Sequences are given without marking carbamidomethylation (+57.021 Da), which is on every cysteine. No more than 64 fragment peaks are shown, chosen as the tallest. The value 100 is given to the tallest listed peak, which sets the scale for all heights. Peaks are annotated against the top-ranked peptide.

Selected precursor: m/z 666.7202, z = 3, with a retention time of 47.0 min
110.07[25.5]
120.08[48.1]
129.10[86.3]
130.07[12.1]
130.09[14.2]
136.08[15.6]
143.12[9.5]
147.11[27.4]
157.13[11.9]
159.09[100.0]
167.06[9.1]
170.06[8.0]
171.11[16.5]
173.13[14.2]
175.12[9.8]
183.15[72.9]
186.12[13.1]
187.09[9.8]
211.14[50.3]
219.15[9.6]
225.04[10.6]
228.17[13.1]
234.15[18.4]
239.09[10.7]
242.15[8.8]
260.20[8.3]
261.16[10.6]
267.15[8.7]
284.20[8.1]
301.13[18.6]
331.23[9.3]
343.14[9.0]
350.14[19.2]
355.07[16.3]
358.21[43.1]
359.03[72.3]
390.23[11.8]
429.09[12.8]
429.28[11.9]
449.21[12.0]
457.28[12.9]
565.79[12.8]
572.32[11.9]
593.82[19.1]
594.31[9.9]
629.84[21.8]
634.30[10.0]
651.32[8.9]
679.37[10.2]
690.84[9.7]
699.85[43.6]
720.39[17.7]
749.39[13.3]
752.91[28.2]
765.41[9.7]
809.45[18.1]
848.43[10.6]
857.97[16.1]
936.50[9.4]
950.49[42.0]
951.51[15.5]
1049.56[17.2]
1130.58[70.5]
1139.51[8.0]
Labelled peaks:
120.08 → immonium F
129.10 → y1-H2O
130.09 → y1-NH3
143.12 → a2
147.11 → y1
171.11 → b2
234.15 → y2
284.20 → b3
358.21 → int(PLF)
390.23 → y4
457.28 → int(PLFV)
565.79 → y12^2
572.32 → y17^3
629.84 → y13^2
679.37 → y14^2
720.39 → y8
752.91 → y15^2
809.45 → y16^2
848.43 → y9
857.97 → y17^2
1130.58 → y12
Peptide call: LGLPLFVKPANQGSSVGVSK - almost certain, 99%
Molecular formula: C91H152N24O26; Theoretical neutral mass: 1997.1310 Da; Precursor error: +3.9 ppm; Intensity explained: 38%; Backbone bonds with an ion: 12 of 19; Measured neutral mass: 1997.139 Da

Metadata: Cleaved with trypsin. Instrument: Q Exactive (fragmentation by HCD).